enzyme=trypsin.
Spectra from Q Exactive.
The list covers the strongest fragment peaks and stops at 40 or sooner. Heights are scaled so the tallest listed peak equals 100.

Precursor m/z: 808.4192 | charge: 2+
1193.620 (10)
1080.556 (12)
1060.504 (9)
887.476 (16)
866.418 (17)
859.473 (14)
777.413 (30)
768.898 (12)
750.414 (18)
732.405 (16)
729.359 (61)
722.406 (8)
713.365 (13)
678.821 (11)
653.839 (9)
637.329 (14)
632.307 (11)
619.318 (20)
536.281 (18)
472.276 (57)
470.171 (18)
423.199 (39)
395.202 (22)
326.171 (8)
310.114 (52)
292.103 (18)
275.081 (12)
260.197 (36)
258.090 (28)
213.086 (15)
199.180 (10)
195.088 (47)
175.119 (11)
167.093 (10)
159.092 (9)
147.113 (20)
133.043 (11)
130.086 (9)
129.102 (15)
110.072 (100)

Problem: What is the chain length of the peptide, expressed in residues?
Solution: Number of residues: 14.

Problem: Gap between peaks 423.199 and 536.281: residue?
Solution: Between the peaks lies a gap of 113.082, matching leucine or isoleucine (L/I), for which the residue mass is 113.084.

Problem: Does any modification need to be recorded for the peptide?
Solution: Yes. To report: carbamidomethylation on C10.

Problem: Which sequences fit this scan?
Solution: HGDIITIHPC[+57.0215]PDIK
Posterior probability: 99%

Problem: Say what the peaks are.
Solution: 110.072 is H immonium, 129.102 is y1-18, 130.086 is y1-17, 133.043 is C(cam) immonium, 147.113 is y1, 167.093 is a2, 195.088 is b2, 213.086 is int(PD), 258.090 is int(PC[+57.0215]), 260.197 is y2, 292.103 is b3-18, 310.114 is b3, 326.171 is int(PDI), 395.202 is a4, 423.199 is b4, 470.171 is int(PC[+57.0215]PD), 472.276 is y4, 536.281 is b5, 619.318 is b6-18, 632.307 is y5, 637.329 is b6, 678.821 is b12(2+), 729.359 is y6, 732.405 is b7-18, 750.414 is b7, 859.473 is a8, 866.418 is y7, 887.476 is b8, 1080.556 is y9

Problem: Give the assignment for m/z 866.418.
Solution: The peak at m/z 866.418 is the ion y7, which here means the last 7 residues (HPCPDIK), charge 1+.

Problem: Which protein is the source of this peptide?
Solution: Cell division control protein Cdc48 (NCU00018, U9W4Q2), residues 116 to 129.

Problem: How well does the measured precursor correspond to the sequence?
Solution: Calc. m/z 808.4167, error +3.1 ppm.